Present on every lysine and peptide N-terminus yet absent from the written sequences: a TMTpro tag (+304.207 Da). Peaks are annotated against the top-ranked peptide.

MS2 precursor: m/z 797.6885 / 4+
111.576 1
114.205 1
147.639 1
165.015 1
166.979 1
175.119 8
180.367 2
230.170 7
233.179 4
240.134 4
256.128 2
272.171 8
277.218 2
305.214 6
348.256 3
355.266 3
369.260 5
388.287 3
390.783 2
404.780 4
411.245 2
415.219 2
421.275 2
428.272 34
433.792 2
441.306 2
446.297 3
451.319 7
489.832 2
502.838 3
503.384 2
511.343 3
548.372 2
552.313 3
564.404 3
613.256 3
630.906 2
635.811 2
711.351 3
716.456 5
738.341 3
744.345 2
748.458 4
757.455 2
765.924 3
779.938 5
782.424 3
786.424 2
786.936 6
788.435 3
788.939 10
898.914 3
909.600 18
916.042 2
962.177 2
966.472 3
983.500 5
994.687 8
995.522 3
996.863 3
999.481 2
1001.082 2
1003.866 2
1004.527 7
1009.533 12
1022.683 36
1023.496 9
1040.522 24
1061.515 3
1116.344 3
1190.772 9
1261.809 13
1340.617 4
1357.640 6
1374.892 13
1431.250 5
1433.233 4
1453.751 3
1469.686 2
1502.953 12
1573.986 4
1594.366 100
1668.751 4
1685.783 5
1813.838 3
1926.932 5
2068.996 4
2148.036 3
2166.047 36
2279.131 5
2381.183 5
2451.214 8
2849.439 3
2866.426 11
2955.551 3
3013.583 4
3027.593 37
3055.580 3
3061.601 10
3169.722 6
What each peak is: 175.12 (y1); 272.17 (y2); 428.27 (y3); 415.22 (y7²⁺); 983.50 (y9); 1040.52 (y10); 635.81 (y12²⁺); 1357.64 (y13); 1685.78 (y16); 1813.84 (y17); 1926.93 (y18); 999.48 (y19²⁺); 2069.00 (y20); 2166.05 (y21); 2279.13 (y22); 2451.21 (y24); 369.26 (b1²⁺); 404.78 (b2²⁺); 909.60 (b3); 1022.68 (b4); 1190.77 (b6); 1261.81 (b7); 1374.89 (b8); 1502.95 (b9); 1573.99 (b10); 916.04 (b12²⁺); 411.25 (y3-NH3); 711.35 (y6-NH3); 966.47 (y9-NH3); 1023.50 (y10-NH3); 1340.62 (y13-NH3); 1668.75 (y16-NH3); 898.91 (y17-NH3²⁺); 2148.04 (y21-H2O); 446.30 (b3-H2O²⁺); 502.84 (b4-H2O²⁺); 1001.08 (b14-H2O²⁺); 994.69 (a4); 1594.37 (prec²⁺); 240.13 (internal-PAA); 256.13 (internal-PGT); 552.31 (internal-PAALQA); 305.21 (tag ion)
Proposed peptide: KATIPAALQAQESTEGPGTGQDRPR (99%)
Modifications: only the fixed ones
Intensity explained: 64%
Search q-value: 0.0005
Species: Mus musculus
Termini: one end was not made by the enzyme
Order not shown by the fragments: Q11-E12, T14-E15, P17-G18, T19-D22

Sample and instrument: Species sampled: Mus musculus. Sample conditions: strain: C57BL/6J; genotype: wild type; mixed in run: ages 6, 15, 24 and 30 months. Digestion enzyme: trypsin. MS used: Orbitrap Fusion Lumos.